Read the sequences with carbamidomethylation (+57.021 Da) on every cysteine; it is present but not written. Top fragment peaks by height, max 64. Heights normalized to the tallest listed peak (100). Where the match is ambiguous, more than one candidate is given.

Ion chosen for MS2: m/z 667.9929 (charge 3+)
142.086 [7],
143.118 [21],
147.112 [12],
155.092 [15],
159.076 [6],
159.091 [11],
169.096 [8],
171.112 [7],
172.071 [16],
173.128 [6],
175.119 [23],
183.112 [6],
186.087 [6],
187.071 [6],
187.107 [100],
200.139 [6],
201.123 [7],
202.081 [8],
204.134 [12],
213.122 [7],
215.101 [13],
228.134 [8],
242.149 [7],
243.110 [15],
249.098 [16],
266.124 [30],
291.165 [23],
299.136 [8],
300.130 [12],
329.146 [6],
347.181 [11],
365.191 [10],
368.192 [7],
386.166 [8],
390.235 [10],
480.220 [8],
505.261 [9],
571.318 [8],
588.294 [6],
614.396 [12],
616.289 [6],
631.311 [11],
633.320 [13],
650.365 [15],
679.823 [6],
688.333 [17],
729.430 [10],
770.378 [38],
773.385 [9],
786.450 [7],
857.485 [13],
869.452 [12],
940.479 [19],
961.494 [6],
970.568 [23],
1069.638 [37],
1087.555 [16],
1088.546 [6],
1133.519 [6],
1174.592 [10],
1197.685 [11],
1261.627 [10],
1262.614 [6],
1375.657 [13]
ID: DVNGAGINSSFAVHQDVSGK
ID confidence: 0.99
Error: +0.8 ppm
Share of listed intensity explained: 64%
Bond coverage: 17 of 19
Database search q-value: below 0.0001
Precursor neutral mass: 2000.957 Da
Stretches of unproven order: D1-V2, G6-I7
Fragment annotation:
143.12 int GI-28
147.11 y1
171.11 int GI
172.07 int NG
186.09 int GAG
187.11 a2
200.14 int IN-28
202.08 int NS
204.13 y2
215.10 b2
228.13 int IN
242.15 int AGI
243.11 int NGA
266.12 int HQ
291.17 y3
300.13 int NGAG
329.15 b3
365.19 int VHQ
386.17 b4
390.24 y4
480.22 int VHQD
505.26 y5
616.29 y6-17
631.31 y12^2+
633.32 y6
679.82 y13-17^2+
688.33 y13^2+
770.38 y7
773.39 y15^2+
869.45 y8
940.48 y9
1087.56 y10
1133.52 b12
1174.59 y11
1261.63 y12
1375.66 y13

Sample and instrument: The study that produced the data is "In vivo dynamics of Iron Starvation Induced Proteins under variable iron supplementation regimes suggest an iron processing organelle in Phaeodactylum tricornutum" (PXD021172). Sample from Phaeodactylum tricornutum. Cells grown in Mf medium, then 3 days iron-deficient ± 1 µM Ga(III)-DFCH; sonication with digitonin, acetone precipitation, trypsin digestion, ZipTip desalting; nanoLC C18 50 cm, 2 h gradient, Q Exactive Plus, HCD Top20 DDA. The sample: material: cells. Protein cleavage by trypsin. Data were collected on Q Exactive Plus.